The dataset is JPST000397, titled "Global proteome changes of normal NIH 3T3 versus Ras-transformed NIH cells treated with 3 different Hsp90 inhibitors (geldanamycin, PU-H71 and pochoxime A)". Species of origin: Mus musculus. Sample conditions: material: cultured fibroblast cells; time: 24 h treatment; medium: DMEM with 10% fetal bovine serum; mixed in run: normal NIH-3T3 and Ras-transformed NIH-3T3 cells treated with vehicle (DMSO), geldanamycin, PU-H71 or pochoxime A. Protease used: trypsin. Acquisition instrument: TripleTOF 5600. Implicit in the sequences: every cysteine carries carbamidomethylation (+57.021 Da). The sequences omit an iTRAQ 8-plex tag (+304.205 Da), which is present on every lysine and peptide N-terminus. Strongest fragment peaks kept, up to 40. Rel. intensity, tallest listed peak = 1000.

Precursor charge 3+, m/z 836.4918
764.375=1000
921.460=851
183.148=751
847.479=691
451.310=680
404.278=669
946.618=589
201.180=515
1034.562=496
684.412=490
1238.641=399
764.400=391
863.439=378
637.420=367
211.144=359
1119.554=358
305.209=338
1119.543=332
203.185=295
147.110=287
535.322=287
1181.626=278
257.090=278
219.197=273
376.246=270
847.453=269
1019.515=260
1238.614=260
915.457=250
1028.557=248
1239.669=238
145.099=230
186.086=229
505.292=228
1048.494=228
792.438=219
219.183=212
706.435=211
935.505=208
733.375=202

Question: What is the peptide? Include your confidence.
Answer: VMQEEIFGPILPIVSVK (very high, 99%)

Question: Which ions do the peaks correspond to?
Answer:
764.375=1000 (unknown)
921.460=851 (b5)
183.148=751 (unknown)
847.479=691 (unknown)
451.310=680 (y1)
404.278=669 (b1)
946.618=589 (y6)
201.180=515 (unknown)
1034.562=496 (b6)
684.412=490 (unknown)
1238.641=399 (b8)
764.400=391 (unknown)
863.439=378 (unknown)
637.420=367 (y3)
211.144=359 (unknown)
1119.554=358 (unknown)
305.209=338 (unknown)
1119.543=332 (unknown)
203.185=295 (unknown)
147.110=287 (unknown)
535.322=287 (b2)
1181.626=278 (b7)
257.090=278 (unknown)
219.197=273 (unknown)
376.246=270 (unknown)
847.453=269 (unknown)
1019.515=260 (unknown)
1238.614=260 (unknown)
915.457=250 (unknown)
1028.557=248 (unknown)
1239.669=238 (unknown)
145.099=230 (unknown)
186.086=229 (unknown)
505.292=228 (unknown)
1048.494=228 (unknown)
792.438=219 (b4)
219.183=212 (unknown)
706.435=211 (unknown)
935.505=208 (unknown)
733.375=202 (unknown)

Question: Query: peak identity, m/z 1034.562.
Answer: What appears at m/z 1034.562 is b6, namely the first 6 residues (VMQEEI), charge 1+.